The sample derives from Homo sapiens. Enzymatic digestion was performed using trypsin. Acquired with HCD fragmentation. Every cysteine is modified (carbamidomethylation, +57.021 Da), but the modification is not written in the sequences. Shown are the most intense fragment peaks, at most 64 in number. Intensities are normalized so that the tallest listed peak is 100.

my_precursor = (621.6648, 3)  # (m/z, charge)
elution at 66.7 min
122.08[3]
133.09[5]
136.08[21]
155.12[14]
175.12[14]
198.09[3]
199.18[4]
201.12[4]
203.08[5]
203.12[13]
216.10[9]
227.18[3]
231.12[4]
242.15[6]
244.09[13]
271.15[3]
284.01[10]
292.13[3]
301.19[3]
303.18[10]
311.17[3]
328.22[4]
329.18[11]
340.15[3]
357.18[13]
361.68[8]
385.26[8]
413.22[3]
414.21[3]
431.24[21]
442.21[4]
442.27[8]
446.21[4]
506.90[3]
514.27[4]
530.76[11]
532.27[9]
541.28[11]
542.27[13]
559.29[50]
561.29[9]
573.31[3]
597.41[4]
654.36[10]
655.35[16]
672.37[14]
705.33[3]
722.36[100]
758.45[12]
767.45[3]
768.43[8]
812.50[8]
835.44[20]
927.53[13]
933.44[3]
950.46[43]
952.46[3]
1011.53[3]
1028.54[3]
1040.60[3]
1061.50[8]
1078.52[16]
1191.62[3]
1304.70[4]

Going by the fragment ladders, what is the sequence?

A precursor at m/z 621.6648 with charge 3+ means a neutral mass of 1861.973 Da.

Beginning at water plus a proton (19.018), read the y ions from the C-terminus:
y1 175.12: +156.10 = R
y2 303.18: +128.06 = Q
y3 431.24: +128.06 = Q
y5 722.36: +291.12 = perhaps Q + Y (order unknown)
y6 835.44: +113.08 = L/I
y7 950.46: +115.02 = D
y8 1078.52: +128.06 = Q
y9 1191.62: +113.10 = L/I
The whole peptide (MH+) lies 671.36 above the last y ion, matching unidentified residues

b ions, from the N-terminus, starting at a proton (1.007):
b2 231.12: +230.11 = perhaps M + V (order unknown)
b4 446.21: +215.09 = perhaps N + T, or Q + S (order unknown)
b5 559.29: +113.08 = L/I
b6 672.37: +113.08 = L/I
b ion 1028.54: +356.17 = unidentified residues

These steps get as far as [230.11][215.09]LLLQDL[291.12]QQR, leaving the gaps open. I and L are not distinguished.

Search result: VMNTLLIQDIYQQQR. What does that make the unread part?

VM weighs 230.109, for the gap of 230.11.
NT weighs 215.091, for the gap of 215.09.
YQ weighs 291.122, for the gap of 291.12.
Calculated mass 1861.972 Da; observed 1861.973 Da.

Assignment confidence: high
Explained peaks: imm Y at 136.08, y(1) at 175.12, internal-NT-18 at 198.09, internal-LL-28 at 199.18, a(2) at 203.12, internal-NT at 216.10, internal-LL at 227.18, b(2) at 231.12, internal-IQ at 242.15, internal-QD at 244.09, internal-YQ at 292.13, y(2) at 303.18, internal-NTL-18 at 311.17, internal-TLL at 328.22, internal-NTL at 329.18, internal-IQD at 357.18, y(5)^2 at 361.68, y(3)-18 at 413.22, y(3)-17 at 414.21, y(3) at 431.24, internal-NTLL at 442.27, b(4) at 446.21, y(8)-18^2 at 530.76, b(5)-18 at 541.28, b(5)-17 at 542.27, b(5) at 559.29, b(6)-18 at 654.36, b(6)-17 at 655.35, b(6) at 672.37, y(5)-17 at 705.33, y(5) at 722.36, b(7)-18 at 767.45, b(7)-17 at 768.43, y(6) at 835.44, y(7)-17 at 933.44, y(7) at 950.46, b(9)-17 at 1011.53, b(9) at 1028.54, y(8)-17 at 1061.50, y(8) at 1078.52, y(9) at 1191.62